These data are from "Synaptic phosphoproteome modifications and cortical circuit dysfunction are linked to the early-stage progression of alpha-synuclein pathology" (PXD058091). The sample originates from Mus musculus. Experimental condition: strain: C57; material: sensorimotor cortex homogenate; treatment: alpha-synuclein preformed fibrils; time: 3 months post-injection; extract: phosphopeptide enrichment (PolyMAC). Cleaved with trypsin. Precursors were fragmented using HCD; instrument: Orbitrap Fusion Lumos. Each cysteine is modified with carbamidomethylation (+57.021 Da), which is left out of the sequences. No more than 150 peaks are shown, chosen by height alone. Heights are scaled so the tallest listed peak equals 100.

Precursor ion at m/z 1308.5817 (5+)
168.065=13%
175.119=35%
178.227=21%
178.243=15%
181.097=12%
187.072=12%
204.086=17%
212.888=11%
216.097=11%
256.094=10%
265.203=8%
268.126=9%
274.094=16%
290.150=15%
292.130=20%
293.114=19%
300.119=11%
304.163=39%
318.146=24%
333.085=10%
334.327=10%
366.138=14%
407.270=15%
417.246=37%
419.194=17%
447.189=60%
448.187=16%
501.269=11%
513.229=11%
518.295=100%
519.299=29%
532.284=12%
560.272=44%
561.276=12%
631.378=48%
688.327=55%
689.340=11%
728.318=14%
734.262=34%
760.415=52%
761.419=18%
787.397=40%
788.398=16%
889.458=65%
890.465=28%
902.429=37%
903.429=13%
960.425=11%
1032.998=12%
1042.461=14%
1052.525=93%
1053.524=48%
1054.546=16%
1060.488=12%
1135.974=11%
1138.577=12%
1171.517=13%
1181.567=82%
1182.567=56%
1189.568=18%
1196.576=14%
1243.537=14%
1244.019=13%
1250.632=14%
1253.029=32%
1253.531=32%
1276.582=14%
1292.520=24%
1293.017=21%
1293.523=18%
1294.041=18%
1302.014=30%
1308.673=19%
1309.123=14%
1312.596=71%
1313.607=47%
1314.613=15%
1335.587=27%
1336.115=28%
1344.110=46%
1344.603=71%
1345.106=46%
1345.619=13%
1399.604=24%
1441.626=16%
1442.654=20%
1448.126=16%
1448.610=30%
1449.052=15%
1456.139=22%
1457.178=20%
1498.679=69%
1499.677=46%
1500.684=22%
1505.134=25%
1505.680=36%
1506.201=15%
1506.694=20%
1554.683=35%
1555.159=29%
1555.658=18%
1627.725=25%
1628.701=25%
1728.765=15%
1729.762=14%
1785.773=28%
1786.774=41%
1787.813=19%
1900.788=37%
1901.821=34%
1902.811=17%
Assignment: ANPPPVLVNTDSLETPTYVNGTDADYEYEEITLER with an N-glycan of about 2612 Da, composition not settled, taking the precursor as the M+1 isotope peak
Conf.: probable, 90%
Neutral mass: 6537.872 Da
Marked peaks: 175.12 -> y1; 304.16 -> y2; 417.25 -> y3; 518.30 -> y4; 631.38 -> y5; 760.42 -> y6; 889.46 -> y7; 1052.53 -> y8; 1181.57 -> y9; 501.27 -> y4-NH3; 1441.63 -> y11-H2O; 1442.65 -> y11-NH3; 1627.73 -> y13-H2O; 1628.70 -> y13-NH3; 1728.77 -> y14-H2O; 1785.77 -> y15-H2O; 1786.77 -> y15-NH3; 1900.79 -> y16-NH3; 168.07 -> HexNAc-2H2O; 204.09 -> HexNAc; 274.09 -> NeuAc-H2O; 366.14 -> HexHexNAc; 1033.00 -> Y1⁴⁺; 1498.68 -> Y3³⁺; 187.07 -> DA internal; 216.10 -> NT internal; 293.11 -> YE internal; 519.30 -> y4 13C; 761.42 -> y6 13C; 890.47 -> y7 13C; 1053.52 -> y8 13C; 1182.57 -> y9 13C; 1729.76 -> y14-H2O 13C